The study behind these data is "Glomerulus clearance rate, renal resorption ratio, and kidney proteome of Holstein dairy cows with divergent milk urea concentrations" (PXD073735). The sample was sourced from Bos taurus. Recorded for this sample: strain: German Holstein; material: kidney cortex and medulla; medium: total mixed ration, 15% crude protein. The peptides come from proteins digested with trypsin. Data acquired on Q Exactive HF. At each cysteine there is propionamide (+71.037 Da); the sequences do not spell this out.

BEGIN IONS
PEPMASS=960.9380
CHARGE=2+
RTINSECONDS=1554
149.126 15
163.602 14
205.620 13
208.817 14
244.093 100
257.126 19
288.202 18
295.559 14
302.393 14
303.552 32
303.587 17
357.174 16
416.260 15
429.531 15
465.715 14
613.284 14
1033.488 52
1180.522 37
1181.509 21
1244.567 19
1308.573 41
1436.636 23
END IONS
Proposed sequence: DQIQQQM(ox)GSNTEEQIR
Match confidence: 0.99
Not ruled out: -
Elemental formula: C75H125N25O32S
Calculated mass: 1919.8643 Da
Cleavages seen: 8 of 15
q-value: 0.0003
Protein's organism: Bos taurus
Measured neutral mass: 1919.861 Da
Termini: one end was not made by the enzyme
Interpreted peaks: 288.202 y2+ +IR, 416.260 y3+ +Q, 1033.488 y9+, 1180.522 y10+ +M(ox), 1308.573 y11+ +Q, 1436.636 y12+ +Q, 244.093 b2+ +DQ, 357.174 b3+ +I, 613.284 b5+ +QQ, 257.126 internal QQ